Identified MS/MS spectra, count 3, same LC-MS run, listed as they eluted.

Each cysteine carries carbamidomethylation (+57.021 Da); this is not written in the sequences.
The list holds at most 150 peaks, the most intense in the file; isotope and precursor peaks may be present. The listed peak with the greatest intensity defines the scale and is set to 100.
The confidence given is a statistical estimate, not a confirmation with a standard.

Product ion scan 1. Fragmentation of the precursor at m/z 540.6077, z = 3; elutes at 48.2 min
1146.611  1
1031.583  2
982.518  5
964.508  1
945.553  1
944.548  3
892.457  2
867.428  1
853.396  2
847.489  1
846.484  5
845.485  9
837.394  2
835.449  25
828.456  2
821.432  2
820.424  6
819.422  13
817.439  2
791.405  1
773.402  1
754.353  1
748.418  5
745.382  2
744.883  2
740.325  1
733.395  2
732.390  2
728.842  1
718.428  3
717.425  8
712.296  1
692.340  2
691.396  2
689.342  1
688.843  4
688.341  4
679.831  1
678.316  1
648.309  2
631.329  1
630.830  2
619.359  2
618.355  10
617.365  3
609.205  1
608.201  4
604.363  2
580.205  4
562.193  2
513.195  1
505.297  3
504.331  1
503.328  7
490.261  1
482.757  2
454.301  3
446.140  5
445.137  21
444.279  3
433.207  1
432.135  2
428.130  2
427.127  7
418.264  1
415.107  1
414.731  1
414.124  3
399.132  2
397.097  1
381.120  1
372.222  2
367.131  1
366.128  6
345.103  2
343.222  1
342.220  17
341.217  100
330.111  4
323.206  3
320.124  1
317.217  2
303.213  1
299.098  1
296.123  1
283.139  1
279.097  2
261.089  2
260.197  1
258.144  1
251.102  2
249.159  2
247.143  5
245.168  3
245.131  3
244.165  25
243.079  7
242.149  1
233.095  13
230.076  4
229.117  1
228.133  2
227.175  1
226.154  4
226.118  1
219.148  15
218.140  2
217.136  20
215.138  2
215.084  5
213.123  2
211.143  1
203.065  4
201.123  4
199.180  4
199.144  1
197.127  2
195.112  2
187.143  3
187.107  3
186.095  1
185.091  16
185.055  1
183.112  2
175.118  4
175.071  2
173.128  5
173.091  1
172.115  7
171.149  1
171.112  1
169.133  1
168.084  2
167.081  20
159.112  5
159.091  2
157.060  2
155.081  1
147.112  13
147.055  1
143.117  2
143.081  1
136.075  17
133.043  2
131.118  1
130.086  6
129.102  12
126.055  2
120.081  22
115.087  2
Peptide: MLDNDSVQVDSIRK [99%]
Share of listed intensity explained: 19%; Taxon: Sparus aurata; Precursor neutral mass: 1618.801 Da
Assigned peaks:
| m/z | ion |
|---|---|
| 129.102 | y1-H2O |
| 130.086 | y1-NH3 |
| 147.112 | y1 |
| 217.136 | a2 |
| 218.140 | a2 M+1 |
| 245.131 | b2 |
| 303.213 | y2 |
| 414.731 | y7-NH3++ |
| 503.328 | y4 |
| 504.331 | y4 M+1 |
| 618.355 | y5 |
| 619.359 | y5 M+1 |
| 630.830 | y11++ |
| 631.329 | y11++ M+1 |
| 679.831 | y12-NH3++ |
| 688.341 | y12++ |
| 688.843 | y12++ M+1 |
| 689.342 | y12++ M+2 |
| 717.425 | y6 |
| 718.428 | y6 M+1 |
| 728.842 | b13-NH3++ |
| 744.883 | y13++ |
| 745.382 | y13++ M+1 |
| 828.456 | y7-NH3 |
| 845.485 | y7 |
| 846.484 | y7 M+1 |
| 847.489 | y7 M+2 |
| 944.548 | y8 |
| 945.553 | y8 M+1 |
| 1031.583 | y9 |
| 1146.611 | y10 |
Probable second peptide in the scan: VFSGSVSTGLK (2+), giving b2 247.143, y2 260.197, y3 317.217, y4 418.264, y5 505.297, y6 604.363, y7 691.396, y8 748.418, y9 835.449, y10 982.518

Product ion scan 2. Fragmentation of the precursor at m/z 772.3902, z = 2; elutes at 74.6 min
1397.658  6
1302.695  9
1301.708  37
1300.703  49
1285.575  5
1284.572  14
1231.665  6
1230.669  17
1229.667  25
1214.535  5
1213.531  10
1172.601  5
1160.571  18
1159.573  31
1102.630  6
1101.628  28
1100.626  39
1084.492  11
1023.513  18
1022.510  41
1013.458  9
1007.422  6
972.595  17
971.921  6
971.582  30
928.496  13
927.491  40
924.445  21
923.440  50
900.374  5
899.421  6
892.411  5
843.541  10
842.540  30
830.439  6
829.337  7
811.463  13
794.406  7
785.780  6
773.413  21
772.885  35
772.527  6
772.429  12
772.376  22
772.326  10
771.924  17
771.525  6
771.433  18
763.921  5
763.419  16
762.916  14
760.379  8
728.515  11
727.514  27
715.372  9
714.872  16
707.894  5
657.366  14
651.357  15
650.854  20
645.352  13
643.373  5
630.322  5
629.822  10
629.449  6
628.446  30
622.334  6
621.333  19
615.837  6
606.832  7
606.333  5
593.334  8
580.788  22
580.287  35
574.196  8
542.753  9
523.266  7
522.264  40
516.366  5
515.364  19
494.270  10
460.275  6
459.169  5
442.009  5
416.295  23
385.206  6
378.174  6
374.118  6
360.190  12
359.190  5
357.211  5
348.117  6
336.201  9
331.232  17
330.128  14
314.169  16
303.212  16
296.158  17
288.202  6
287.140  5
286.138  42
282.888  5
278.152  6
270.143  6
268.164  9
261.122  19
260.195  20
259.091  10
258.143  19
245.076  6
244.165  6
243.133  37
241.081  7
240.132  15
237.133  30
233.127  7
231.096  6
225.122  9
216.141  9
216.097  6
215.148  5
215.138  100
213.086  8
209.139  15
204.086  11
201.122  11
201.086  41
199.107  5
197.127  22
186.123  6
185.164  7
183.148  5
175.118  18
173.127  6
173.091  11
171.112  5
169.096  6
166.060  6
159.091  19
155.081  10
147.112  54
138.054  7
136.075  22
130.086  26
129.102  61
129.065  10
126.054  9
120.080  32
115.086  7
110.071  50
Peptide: DGIVHVYDNAEALK [99%]
Share of listed intensity explained: 36%; Taxon: Sparus aurata; Precursor neutral mass: 1542.766 Da
Assigned peaks:
| m/z | ion |
|---|---|
| 110.071 | imm. H |
| 129.102 | y1-H2O |
| 130.086 | y1-NH3 |
| 136.075 | imm. Y |
| 147.112 | y1 |
| 258.143 | a3 |
| 260.195 | y2 |
| 286.138 | b3 |
| 287.140 | b3 M+1 |
| 296.158 | internal EAL-H2O |
| 314.169 | internal EAL |
| 331.232 | y3 |
| 336.201 | internal VHV |
| 357.211 | a4 |
| 385.206 | b4 |
| 460.275 | y4 |
| 494.270 | a5 |
| 522.264 | b5 |
| 523.266 | b5 M+1 |
| 542.753 | b10++ |
| 580.287 | y10++ |
| 580.788 | y10++ M+1 |
| 593.334 | a6 |
| 621.333 | b6 |
| 622.334 | b6 M+1 |
| 629.822 | y11++ |
| 630.322 | y11++ M+1 |
| 645.352 | y6 |
| 714.872 | y13++ |
| 715.372 | y13++ M+1 |
| 760.379 | y7 |
| 899.421 | b8 |
| 923.440 | y8 |
| 924.445 | y8 M+1 |
| 1013.458 | b9 |
| 1022.510 | y9 |
| 1023.513 | y9 M+1 |
| 1084.492 | b10 |
| 1159.573 | y10 |
| 1160.571 | y10 M+1 |
| 1213.531 | b11 |
| 1214.535 | b11 M+1 |
| 1284.572 | b12 |
| 1285.575 | b12 M+1 |
| 1397.658 | b13 |

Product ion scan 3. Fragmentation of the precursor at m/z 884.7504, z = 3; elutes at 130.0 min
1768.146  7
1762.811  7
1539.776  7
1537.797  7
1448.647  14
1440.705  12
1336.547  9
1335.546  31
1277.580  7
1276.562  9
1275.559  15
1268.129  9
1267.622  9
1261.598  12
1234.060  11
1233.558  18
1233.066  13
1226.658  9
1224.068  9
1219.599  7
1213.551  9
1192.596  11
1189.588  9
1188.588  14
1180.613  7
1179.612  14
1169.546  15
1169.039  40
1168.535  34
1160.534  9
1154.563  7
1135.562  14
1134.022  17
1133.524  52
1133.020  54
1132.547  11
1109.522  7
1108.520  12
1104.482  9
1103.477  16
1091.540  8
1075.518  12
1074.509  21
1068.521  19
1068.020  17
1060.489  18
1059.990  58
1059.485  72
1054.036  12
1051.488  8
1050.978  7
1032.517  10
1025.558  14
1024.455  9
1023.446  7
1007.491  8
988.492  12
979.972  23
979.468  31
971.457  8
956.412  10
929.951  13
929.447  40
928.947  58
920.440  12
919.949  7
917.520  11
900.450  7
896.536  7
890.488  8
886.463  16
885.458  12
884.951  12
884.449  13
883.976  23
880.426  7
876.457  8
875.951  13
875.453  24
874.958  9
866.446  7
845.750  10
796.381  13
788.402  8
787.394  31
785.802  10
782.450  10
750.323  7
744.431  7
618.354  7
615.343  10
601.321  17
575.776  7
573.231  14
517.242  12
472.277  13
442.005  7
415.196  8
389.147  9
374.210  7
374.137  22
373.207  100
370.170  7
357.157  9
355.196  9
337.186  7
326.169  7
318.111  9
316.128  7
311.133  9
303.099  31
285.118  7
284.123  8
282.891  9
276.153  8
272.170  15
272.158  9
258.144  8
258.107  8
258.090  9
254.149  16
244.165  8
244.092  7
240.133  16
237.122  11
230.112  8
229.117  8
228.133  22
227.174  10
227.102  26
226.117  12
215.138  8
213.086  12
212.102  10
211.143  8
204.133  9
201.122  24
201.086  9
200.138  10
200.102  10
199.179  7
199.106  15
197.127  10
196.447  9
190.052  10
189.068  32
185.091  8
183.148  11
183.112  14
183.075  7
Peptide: (ac)-M(ox)EAQANFSREEINSTVWEVPEK [90%]
Share of listed intensity explained: 14%; Taxon: Sparus aurata; Precursor neutral mass: 2651.229 Da
Assigned peaks:
| m/z | ion |
|---|---|
| 190.052 | b1 |
| 258.144 | y2-H2O |
| 276.153 | y2 |
| 355.196 | y3-H2O |
| 373.207 | y3 |
| 374.210 | y3 M+1 |
| 472.277 | y4 |
| 601.321 | y5 |
| 787.394 | y6 |
| 788.402 | y6 M+1 |
| 886.463 | y7 |
| 1032.517 | y17++ |
| 1068.020 | y18++ |
| 1068.521 | y18++ M+1 |
| 1188.588 | y10 |
| 1189.588 | y10 M+1 |

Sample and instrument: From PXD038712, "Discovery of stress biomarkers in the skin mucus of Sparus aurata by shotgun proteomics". Organism: Sparus aurata. Protease for the digest: trypsin. Data were collected on Q Exactive.